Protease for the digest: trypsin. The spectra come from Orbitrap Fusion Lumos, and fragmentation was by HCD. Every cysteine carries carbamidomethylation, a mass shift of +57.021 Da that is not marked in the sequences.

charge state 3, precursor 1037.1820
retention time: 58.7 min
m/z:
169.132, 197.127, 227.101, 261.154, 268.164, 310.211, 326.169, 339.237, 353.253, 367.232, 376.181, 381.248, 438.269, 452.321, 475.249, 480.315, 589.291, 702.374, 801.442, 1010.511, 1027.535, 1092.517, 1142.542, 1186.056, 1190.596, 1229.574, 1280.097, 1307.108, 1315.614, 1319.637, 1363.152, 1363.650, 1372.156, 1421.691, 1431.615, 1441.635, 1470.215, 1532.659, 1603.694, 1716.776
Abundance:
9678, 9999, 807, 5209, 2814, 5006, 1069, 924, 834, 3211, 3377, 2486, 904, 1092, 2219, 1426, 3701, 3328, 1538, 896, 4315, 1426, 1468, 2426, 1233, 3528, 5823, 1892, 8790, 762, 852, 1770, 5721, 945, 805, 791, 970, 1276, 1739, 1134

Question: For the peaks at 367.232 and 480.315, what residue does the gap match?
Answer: Observed 113.083, residue mass 113.084, matched to leucine or isoleucine (L/I).

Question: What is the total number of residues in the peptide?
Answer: It has 28 residues.

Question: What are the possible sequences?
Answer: GIPVIATSSTCTFALRDEYPEVLNVDNK
Reliability: 99%

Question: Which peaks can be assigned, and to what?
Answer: 169.132 = int(PV-CO), 197.127 = int(PV), 227.101 = int(PE), 261.154 = y2, 268.164 = b3, 310.211 = int(IPV), 326.169 = int(PEV), 339.237 = a4, 367.232 = b4, 376.181 = y3, 381.248 = int(PVIA), 452.321 = a5, 475.249 = y4, 480.315 = b5, 589.291 = y5, 702.374 = y6, 801.442 = y7, 1010.511 = y9-NH3, 1027.535 = y9, 1142.542 = y19++, 1186.056 = y20++, 1190.596 = y10, 1229.574 = y21++, 1280.097 = y22++, 1307.108 = y23-NH3++, 1315.614 = y23++, 1319.637 = y11, 1363.152 = y24-H2O++, 1363.650 = y24-NH3++, 1372.156 = y24++, 1421.691 = y25++, 1470.215 = y26++

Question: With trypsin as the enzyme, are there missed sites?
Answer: 1 in total, after R16.